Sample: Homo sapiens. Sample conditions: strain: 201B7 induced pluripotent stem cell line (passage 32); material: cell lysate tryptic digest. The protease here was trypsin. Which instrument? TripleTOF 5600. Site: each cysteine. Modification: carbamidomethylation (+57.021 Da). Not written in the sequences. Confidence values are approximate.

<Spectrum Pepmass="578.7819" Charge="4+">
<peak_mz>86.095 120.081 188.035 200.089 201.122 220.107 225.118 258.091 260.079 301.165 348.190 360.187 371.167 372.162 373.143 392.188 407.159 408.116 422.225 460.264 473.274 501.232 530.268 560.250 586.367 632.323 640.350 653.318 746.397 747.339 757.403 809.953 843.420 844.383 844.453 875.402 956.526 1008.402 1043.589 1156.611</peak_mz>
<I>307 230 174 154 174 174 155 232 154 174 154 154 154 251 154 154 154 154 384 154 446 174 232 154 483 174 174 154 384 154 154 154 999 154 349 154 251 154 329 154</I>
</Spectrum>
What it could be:
* GM[Oxidation]YGIENEVFLSLPCILNAR, 90%
PTMs: oxidation on M2; Chemical formula: C102H162N26O31S2; Calculated monoisotopic mass: 2311.1341 Da; Share of listed intensity explained: 30%; Cleavages seen: 5 of 19; From protein: L-lactate dehydrogenase B chain (LDHB, P07195); Observed mass: 2311.098 Da; Order not shown by the fragments: G1-S12, L17-R20
Marked peaks:
y4: 473.274
y5: 586.367
y6: 746.397
y7^2: 422.225
y8: 956.526
y13-H2O^2: 757.403
FLS internal: 348.190
imm. L/I: 86.095
imm. F: 120.081